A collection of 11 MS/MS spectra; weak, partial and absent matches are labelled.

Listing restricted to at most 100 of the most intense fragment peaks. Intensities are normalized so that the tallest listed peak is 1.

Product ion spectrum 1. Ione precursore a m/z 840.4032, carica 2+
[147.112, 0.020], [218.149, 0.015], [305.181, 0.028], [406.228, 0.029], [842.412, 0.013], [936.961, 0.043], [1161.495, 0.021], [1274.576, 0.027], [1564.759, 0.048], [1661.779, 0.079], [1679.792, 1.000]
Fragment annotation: none
Best candidate: unassigned

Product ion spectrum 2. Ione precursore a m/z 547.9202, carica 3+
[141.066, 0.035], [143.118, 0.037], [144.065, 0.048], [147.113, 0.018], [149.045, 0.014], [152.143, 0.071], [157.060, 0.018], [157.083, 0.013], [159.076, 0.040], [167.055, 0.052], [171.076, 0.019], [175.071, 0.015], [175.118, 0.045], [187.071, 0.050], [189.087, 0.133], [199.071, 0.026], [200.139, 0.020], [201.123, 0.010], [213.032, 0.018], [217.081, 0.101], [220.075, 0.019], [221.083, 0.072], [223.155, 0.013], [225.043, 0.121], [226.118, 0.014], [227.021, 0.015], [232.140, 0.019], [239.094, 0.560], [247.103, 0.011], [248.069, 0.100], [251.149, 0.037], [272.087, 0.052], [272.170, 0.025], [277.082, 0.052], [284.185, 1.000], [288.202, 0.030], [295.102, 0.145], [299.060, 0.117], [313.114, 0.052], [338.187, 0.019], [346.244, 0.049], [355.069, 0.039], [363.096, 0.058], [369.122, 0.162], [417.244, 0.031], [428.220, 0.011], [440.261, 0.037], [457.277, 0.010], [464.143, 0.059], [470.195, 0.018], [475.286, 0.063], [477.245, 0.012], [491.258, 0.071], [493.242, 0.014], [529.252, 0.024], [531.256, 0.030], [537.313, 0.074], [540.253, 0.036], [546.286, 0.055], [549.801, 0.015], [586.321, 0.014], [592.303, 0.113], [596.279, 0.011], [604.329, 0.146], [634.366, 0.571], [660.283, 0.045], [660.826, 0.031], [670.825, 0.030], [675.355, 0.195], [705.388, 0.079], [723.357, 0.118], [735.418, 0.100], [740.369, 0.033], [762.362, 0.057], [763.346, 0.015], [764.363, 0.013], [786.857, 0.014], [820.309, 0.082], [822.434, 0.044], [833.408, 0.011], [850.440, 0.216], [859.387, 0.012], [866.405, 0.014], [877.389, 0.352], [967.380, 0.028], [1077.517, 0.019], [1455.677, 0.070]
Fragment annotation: 147.113 = y1; 346.244 = y3; 475.286 = y4; 604.329 = y5; 338.187 = y6^2; 822.434 = y7; 670.825 = y11^2; 1455.677 = y12; 187.071 = b2; 660.283 = b6; 820.309 = b7; 967.380 = b8; 457.277 = y4-H2O; 586.321 = y5-H2O; 159.076 = a2
Best candidate: ADDKETC[Carbamidomethyl]FAEEGK[Methyl]K
Probability: 0.35
Other candidates: another sequence or form - 0.65

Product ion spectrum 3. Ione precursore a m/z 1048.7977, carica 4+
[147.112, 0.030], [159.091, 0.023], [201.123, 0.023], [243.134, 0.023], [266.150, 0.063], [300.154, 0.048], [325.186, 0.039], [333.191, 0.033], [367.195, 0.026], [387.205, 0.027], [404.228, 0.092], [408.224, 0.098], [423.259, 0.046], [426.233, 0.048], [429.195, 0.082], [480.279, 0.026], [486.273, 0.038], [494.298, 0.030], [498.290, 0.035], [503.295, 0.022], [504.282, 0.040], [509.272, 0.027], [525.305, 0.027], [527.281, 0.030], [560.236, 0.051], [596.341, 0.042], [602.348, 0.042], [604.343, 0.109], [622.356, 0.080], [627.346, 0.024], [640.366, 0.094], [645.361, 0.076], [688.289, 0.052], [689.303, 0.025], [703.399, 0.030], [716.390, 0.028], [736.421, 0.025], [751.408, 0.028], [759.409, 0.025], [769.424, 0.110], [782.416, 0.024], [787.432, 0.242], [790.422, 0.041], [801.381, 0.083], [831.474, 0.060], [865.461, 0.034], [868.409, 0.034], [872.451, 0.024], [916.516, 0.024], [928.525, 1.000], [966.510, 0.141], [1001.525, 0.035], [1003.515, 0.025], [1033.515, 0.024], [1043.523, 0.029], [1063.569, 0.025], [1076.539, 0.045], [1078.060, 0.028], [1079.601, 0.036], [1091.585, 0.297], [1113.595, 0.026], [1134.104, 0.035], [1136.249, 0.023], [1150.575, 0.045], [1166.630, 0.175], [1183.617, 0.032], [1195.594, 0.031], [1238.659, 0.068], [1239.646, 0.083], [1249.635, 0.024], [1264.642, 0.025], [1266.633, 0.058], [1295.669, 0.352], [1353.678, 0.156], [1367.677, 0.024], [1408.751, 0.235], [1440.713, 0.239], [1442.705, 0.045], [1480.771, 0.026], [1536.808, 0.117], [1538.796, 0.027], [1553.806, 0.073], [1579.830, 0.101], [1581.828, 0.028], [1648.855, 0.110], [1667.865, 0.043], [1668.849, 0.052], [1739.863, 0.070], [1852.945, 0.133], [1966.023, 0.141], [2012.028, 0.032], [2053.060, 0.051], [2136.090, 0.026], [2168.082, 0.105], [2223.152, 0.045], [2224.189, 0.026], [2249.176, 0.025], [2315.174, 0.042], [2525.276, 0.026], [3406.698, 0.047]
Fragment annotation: 147.112 = y1; 333.191 = y2; 404.228 = y3; 503.295 = y4; 604.343 = y5; 831.474 = y8; 928.525 = y9; 1091.585 = y10; 1238.659 = y11; 1353.678 = y12; 1440.713 = y13; 1553.806 = y14; 426.233 = b5; 527.281 = b6; 640.366 = b7; 787.432 = b8; 2053.060 = b20; 1134.104 = b22^2; 1183.617 = b23^2; 387.205 = y3-NH3; 486.273 = y4-NH3; 1648.855 = y15-H2O; 408.224 = b5-H2O; 509.272 = b6-H2O; 622.356 = b7-H2O; 769.424 = b8-H2O; 1266.633 = b13-H2O; 2136.090 = b21-H2O; 2249.176 = b22-H2O; 201.123 = int(VT); 243.134 = int(EL); 325.186 = int(PGAV); 498.290 = int(PSVTL); 525.305 = int(PGAVTV); 645.361 = int(PSVTLF); 159.091 = immonium W
Best candidate: AAPSVTLFPPSSEELQANK[Methyl]ATLVC[Carbamidomethyl]LISDFYPGAVTVAWK
Probability: 0.45
Other candidates: AAPSVTLFPPSSEE[Methyl]LQANKATLVC[Carbamidomethyl]LISDFYPGAVTVAWK - 0.35; AAPSVTLFPPSSE[Methyl]ELQANKATLVC[Carbamidomethyl]LISDFYPGAVTVAWK - 0.05; another sequence or form - 0.15

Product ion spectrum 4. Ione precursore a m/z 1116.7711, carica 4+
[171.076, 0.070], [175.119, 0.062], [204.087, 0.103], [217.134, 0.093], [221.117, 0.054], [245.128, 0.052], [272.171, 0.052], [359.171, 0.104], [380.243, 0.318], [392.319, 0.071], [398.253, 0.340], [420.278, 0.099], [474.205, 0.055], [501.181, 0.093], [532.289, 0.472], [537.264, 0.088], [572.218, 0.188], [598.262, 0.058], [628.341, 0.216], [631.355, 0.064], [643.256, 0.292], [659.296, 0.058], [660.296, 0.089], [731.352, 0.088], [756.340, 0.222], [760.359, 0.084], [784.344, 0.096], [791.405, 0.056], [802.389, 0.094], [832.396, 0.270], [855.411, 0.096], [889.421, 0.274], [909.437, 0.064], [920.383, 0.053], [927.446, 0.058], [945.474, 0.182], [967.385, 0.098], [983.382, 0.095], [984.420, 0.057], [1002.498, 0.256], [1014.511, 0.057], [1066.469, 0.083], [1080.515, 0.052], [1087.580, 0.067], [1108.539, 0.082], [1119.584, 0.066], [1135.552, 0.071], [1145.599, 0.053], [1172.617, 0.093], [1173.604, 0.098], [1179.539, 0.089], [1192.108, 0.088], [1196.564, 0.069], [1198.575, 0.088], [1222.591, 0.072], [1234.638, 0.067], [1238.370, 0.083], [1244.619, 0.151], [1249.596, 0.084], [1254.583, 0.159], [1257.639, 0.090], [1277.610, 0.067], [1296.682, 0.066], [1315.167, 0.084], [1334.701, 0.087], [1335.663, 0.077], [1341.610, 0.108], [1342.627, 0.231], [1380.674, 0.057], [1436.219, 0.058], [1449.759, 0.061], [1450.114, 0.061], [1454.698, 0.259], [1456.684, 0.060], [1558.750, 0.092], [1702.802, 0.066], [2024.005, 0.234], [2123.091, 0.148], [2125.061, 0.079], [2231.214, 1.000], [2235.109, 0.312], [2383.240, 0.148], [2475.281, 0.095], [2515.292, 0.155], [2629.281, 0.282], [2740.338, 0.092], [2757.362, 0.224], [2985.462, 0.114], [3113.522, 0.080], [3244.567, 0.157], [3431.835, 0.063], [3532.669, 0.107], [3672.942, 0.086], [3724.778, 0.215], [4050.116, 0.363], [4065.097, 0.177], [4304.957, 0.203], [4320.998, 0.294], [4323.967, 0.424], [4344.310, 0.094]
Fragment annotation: 537.264 = y4; 731.352 = y5; 802.389 = y6; 889.421 = y7; 1002.498 = y8; 1172.617 = y10; 2024.005 = y17; 2123.091 = y18; 2383.240 = y20; 1192.108 = y20^2; 1257.639 = y21^2; 2629.281 = y22; 1315.167 = y22^2; 2757.362 = y23; 2985.462 = y25; 3532.669 = y30; 2740.338 = y23-NH3; 4304.957 = y36-NH3; 598.262 = b6-NH3; 784.344 = b7-NH3; 359.171 = int(PFN); 659.296 = int(PFNNW)
Best candidate: AAPFNNWMESAMEDLQDMFIVHTIEEIEGLISAH[Carbamidomethyl]DQFK
Probability: 0.40
Other candidates: another sequence or form - 0.60

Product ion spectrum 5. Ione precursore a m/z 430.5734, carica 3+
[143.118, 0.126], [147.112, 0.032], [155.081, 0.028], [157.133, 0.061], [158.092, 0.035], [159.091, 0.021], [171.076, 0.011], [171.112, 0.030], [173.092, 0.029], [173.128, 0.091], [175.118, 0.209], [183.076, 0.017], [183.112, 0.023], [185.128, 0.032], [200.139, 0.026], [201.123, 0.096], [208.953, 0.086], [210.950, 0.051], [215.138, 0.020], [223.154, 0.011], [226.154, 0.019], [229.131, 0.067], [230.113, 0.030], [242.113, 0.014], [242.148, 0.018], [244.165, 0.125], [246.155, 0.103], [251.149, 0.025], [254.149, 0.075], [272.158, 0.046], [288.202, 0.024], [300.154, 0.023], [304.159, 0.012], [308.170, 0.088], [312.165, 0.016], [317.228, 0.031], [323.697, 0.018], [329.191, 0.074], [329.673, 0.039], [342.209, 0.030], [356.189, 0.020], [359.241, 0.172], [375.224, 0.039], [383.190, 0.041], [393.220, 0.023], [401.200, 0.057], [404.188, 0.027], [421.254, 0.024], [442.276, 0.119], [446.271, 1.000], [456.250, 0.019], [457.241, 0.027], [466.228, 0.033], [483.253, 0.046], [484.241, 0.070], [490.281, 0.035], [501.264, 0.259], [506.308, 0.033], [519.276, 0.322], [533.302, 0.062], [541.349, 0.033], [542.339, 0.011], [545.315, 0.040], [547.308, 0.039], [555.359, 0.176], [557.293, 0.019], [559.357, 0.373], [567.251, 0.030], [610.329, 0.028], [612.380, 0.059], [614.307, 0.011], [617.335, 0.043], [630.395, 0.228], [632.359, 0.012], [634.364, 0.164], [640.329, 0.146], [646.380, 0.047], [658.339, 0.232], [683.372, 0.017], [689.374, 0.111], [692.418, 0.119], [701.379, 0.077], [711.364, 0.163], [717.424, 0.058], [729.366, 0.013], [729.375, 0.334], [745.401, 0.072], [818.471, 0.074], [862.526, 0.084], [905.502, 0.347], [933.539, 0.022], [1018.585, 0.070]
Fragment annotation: 175.118 = y1; 317.228 = y2; 446.271 = y3; 533.302 = y4; 323.697 = y5^2; 717.424 = y6; 818.471 = y7; 905.502 = y8; 1018.585 = y9; 545.315 = y10^2; 158.092 = y1-NH3; 183.076 = b2-H2O; 173.092 = a2; 254.149 = int(ALS-H2O); 272.158 = int(ALS); 401.200 = int(ALSE)
Best candidate: EAALSTALSEK[Methyl]R
Probability: 0.85
Other candidates: another sequence or form - 0.15
Mods: methylation on K11; Chemical formula: C54H96N16O20; Bonds covered: 10 of 11; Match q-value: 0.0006; Protein's organism: Homo sapiens

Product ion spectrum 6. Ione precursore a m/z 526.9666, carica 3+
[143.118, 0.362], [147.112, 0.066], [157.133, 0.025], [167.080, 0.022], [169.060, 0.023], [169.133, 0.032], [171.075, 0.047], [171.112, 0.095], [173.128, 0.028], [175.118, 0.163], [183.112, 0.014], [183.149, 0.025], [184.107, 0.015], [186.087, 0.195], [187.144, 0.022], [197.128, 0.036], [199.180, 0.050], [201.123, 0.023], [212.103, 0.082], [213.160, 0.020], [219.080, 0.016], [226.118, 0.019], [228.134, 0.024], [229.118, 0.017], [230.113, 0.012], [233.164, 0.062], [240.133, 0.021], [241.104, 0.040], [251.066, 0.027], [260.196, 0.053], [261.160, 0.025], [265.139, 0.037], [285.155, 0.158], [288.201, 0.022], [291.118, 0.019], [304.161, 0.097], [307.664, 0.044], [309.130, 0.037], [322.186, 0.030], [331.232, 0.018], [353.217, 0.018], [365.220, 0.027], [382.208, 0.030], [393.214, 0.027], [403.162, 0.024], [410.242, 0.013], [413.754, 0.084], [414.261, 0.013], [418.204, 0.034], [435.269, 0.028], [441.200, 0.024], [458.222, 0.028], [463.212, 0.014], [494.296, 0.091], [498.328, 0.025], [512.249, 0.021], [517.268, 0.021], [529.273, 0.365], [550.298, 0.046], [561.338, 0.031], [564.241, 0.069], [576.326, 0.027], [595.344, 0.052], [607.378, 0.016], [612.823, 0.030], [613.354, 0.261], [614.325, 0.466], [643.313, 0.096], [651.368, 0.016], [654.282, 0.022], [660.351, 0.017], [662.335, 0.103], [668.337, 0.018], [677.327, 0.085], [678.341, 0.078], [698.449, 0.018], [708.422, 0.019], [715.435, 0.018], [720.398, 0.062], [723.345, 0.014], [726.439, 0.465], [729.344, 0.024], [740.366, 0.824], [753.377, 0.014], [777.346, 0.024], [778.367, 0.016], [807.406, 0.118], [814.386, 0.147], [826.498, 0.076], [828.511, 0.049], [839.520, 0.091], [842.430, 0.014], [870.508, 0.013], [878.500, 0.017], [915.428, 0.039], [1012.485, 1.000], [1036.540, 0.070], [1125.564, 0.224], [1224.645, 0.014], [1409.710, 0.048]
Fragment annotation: 175.118 = y1; 304.161 = y2; 529.273 = y4; 265.139 = y4^2; 643.313 = y5; 740.366 = y6; 498.328 = b4; 613.354 = b5; 726.439 = b6; 839.520 = b7; 512.249 = y4-NH3; 723.345 = y6-NH3; 595.344 = b5-H2O; 708.422 = b6-H2O
Best candidate: ELK[Methyl]IDIIPNPQER
Probability: 0.55
Other candidates: ELKID[Methyl]IIPNPQER - 0.15; E[Methyl]LKIDIIPNPQER - 0.15; another sequence or form - 0.15

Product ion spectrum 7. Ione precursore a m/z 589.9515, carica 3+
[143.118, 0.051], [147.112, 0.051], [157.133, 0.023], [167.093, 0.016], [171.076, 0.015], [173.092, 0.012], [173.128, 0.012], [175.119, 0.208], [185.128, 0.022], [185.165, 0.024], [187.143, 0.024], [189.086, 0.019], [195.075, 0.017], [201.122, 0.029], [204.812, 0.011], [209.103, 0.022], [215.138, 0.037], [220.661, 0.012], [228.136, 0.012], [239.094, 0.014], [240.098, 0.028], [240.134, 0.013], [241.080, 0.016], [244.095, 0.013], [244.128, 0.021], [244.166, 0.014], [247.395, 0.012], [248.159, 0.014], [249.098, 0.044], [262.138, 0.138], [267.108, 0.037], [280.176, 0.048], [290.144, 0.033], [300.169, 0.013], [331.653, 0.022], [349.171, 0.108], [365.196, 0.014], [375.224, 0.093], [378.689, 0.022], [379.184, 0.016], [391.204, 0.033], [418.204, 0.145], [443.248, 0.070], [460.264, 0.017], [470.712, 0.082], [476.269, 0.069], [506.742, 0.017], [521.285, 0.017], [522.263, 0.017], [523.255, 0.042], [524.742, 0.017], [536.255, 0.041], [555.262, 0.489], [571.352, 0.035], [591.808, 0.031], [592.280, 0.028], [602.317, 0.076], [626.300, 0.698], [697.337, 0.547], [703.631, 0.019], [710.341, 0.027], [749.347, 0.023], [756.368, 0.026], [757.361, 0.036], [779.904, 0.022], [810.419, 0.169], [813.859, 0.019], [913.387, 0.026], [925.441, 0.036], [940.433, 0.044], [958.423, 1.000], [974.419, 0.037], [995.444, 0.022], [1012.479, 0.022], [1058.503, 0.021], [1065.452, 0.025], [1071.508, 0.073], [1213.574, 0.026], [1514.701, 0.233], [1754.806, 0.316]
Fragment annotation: 175.119 = y1; 290.144 = y2; 418.204 = y3; 555.262 = y4; 626.300 = y5; 697.337 = y6; 349.171 = y6^2; 810.419 = y7; 925.441 = y8; 1012.479 = y9; 506.742 = y9^2; 280.176 = b2; 756.368 = b6; 378.689 = b6^2; 958.423 = b8; 1071.508 = b9; 536.255 = b9^2; 1213.574 = b11; 995.444 = y9-NH3; 391.204 = b3-H2O; 470.712 = b8-H2O^2; 157.133 = int(LA-CO); 185.128 = int(LA); 209.103 = int(AH); 244.095 = int(QD); 249.098 = int(HE-H2O); 267.108 = int(HE)
Best candidate: K[Methyl]HEAFESDLAAHQDR
Probability: 0.90
Mods: methylation on K1; Chemical formula: C75H114N24O26; Bonds covered: 10 of 14; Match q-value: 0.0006

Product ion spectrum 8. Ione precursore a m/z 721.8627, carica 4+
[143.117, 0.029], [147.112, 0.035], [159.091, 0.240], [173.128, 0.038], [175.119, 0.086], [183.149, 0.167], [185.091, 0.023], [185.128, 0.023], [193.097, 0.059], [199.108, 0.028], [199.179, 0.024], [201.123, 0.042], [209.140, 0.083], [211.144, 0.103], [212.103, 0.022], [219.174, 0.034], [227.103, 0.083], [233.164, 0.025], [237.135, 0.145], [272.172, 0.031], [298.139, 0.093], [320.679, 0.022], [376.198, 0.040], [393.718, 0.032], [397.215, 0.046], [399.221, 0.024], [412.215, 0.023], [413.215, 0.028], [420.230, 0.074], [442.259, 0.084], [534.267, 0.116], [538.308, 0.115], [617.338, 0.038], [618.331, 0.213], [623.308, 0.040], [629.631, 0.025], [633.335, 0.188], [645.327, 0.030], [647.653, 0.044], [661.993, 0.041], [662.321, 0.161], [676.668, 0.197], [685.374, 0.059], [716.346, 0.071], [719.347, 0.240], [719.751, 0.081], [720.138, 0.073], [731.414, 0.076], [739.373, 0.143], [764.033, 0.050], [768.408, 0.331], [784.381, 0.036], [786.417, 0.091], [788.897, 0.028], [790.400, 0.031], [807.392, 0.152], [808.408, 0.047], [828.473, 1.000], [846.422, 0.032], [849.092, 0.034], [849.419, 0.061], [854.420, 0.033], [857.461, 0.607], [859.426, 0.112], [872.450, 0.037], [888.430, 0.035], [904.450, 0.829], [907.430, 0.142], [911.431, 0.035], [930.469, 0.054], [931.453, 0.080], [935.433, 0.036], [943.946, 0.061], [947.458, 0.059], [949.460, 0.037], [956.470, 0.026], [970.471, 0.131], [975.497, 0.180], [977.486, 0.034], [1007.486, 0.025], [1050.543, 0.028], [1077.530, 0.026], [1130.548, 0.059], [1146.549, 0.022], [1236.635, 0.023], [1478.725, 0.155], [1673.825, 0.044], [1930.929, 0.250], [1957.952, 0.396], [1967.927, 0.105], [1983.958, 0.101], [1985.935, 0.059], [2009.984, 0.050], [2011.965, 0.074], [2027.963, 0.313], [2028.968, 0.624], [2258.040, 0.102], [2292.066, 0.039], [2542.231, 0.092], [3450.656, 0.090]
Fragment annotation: 175.119 = y1; 618.331 = y5; 731.414 = y6; 828.473 = y7; 1930.929 = y17; 2027.963 = y18; 538.308 = b5; 685.374 = b6; 786.417 = b7; 393.718 = b7^2; 857.461 = b8; 1985.935 = b18; 1077.530 = b20^2; 442.259 = y3-H2O; 2009.984 = y18-H2O; 237.135 = b2-NH3; 768.408 = b7-H2O; 420.230 = b8-H2O^2; 1967.927 = b18-H2O; 159.091 = immonium W; 2028.968 = y18+i
Best candidate: RPLGNFTAPPTYTETLSTAPLASWVR and a calcium ion in place of two protons (+37.947 Da), position not fixed by the fragments
Probability: 0.40
Other candidates: another sequence or form - 0.60

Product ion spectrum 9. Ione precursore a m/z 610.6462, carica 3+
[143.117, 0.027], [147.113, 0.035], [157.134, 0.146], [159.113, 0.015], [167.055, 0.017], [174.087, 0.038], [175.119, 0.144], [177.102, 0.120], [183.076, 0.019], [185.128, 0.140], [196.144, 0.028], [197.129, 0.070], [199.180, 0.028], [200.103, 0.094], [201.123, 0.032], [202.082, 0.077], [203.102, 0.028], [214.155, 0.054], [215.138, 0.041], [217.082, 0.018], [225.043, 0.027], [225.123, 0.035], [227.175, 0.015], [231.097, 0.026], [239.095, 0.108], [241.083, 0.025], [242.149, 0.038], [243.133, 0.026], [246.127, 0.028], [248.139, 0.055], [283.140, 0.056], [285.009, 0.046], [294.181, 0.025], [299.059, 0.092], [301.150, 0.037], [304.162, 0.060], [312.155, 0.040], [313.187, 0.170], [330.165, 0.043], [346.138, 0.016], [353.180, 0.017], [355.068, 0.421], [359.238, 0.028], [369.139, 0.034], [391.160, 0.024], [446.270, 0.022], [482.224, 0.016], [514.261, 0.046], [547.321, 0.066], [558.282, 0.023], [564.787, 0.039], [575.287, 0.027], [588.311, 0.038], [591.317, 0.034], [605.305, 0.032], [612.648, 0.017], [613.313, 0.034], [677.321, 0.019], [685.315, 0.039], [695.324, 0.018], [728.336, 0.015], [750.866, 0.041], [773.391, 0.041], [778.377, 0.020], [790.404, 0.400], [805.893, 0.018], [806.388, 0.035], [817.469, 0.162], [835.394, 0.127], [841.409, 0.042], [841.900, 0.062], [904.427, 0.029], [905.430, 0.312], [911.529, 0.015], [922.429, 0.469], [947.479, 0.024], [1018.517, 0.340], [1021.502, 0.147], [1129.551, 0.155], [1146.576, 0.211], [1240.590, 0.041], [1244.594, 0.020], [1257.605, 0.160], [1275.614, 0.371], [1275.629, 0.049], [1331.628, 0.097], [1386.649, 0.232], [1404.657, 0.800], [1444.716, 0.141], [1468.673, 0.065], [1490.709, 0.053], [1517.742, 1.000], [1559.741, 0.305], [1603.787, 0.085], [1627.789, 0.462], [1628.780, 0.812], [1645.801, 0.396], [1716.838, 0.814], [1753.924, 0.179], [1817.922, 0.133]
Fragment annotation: 175.119 = y1; 304.162 = y2; 446.270 = y3; 547.321 = y4; 790.404 = y6; 905.430 = y7; 1018.517 = y8; 1146.576 = y9; 1275.614 = y10; 1404.657 = y11; 1517.742 = y12; 1645.801 = y13; 1716.838 = y14; 185.128 = b2; 313.187 = b3; 1129.551 = y9-NH3; 564.787 = y9-H2O^2; 1257.605 = y10-H2O; 1386.649 = y11-H2O; 750.866 = y12-NH3^2; 1627.789 = y13-H2O; 1628.780 = y13-NH3; 157.134 = a2; 200.103 = int(AQ); 203.102 = int(ET-CO); 214.155 = int(QL-CO); 215.138 = int(LE-CO); 225.123 = int(LE-H2O); 231.097 = int(ET); 242.149 = int(QL); 243.133 = int(LE)
Best candidate: IAQLEEQLDNETK[Methyl]ER
Probability: 0.85
Other candidates: another sequence or form - 0.15
Mods: methylation on K13; Chemical formula: C76H128N22O30; Bonds covered: 13 of 14; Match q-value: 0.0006; Protein's organism: Homo sapiens

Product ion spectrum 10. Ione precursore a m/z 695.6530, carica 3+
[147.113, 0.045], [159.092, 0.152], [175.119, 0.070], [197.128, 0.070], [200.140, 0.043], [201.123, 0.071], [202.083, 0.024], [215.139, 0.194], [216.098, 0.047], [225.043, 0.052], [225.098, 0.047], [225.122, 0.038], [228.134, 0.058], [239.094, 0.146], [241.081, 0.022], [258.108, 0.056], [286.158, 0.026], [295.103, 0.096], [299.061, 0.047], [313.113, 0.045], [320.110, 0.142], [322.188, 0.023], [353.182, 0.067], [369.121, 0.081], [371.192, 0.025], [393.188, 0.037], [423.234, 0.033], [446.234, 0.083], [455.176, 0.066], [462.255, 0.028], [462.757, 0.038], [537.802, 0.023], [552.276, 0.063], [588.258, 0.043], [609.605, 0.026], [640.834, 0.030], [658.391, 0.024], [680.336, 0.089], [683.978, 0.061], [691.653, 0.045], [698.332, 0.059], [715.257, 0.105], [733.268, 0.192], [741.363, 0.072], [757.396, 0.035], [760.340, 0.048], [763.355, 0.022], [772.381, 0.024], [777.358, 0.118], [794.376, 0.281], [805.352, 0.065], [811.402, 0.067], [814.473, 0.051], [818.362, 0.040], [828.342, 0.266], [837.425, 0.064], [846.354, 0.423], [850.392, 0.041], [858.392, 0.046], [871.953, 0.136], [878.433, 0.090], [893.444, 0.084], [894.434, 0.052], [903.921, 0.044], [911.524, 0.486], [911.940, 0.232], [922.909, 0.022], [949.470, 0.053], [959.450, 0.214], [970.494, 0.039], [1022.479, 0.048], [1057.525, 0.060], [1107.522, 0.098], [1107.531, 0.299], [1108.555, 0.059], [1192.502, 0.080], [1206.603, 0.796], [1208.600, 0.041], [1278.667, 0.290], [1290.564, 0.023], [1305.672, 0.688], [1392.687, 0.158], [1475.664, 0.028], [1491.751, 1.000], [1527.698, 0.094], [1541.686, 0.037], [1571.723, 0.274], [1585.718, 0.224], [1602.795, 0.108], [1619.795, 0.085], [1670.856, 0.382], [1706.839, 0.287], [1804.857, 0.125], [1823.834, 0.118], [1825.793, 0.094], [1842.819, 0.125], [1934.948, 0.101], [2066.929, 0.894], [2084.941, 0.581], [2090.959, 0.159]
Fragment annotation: 175.119 = y1; 322.188 = y2; 423.234 = y3; 552.276 = y4; 680.336 = y5; 794.376 = y6; 893.444 = y7; 1022.479 = y8; 1208.600 = y10; 1585.718 = y13; 1842.819 = y15; 371.192 = b3; 1192.502 = b10; 777.358 = y6-NH3; 1825.793 = y15-NH3; 225.122 = b2-H2O; 353.182 = b3-H2O; 215.139 = a2; 2084.941 = p
Best candidate: EIQEPLESVEVNQETFR, carrying a calcium ion in place of two protons (+37.947 Da) at an undetermined site
Probability: 0.40
Other candidates: another sequence or form - 0.60

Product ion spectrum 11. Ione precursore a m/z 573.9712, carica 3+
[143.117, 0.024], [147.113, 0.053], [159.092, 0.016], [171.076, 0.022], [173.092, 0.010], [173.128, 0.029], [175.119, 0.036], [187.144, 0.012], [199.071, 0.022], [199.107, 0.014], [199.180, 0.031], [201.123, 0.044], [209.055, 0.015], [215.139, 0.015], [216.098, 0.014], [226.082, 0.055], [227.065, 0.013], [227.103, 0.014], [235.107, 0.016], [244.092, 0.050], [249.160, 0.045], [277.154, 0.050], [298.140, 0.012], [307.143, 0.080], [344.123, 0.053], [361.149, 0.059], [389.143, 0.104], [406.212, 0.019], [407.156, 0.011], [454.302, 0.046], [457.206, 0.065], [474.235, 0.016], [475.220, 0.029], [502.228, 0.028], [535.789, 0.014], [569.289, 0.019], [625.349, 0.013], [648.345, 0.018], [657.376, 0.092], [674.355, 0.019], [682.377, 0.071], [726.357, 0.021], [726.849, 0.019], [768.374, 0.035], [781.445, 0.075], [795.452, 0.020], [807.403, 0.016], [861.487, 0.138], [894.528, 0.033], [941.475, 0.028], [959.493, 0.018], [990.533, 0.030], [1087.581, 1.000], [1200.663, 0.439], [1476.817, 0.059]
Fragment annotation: 147.113 = y1; 307.143 = y2; 406.212 = y3; 648.345 = y5; 861.487 = y7; 990.533 = y8; 1087.581 = y9; 1200.663 = y10; 657.376 = y11^2; 1476.817 = y12; 244.092 = b2; 407.156 = b3; 226.082 = b2-H2O; 227.065 = b2-NH3; 389.143 = b3-H2O; 502.228 = b4-H2O; 216.098 = a2; 199.107 = int(PE-CO); 227.103 = int(PE); 249.160 = int(YL-CO); 277.154 = int(YL); 298.140 = int(PEA); 569.289 = int(PEAK[Methyl]E); 682.377 = int(PEAK[Methyl]EI)
Best candidate: ENYLLPEAK[Methyl]EIVC[Carbamidomethyl]K
Probability: 0.85
Other candidates: another sequence or form - 0.15
Mods: methylation on K9 and carbamidomethylation on C13; Chemical formula: C77H126N18O24S; Bonds covered: 10 of 13; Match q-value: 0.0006; Protein's organism: Homo sapiens

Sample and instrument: The sample analysed here came from Homo sapiens. Proteins were proteolysed with trypsin. Acquisition was done on Q Exactive.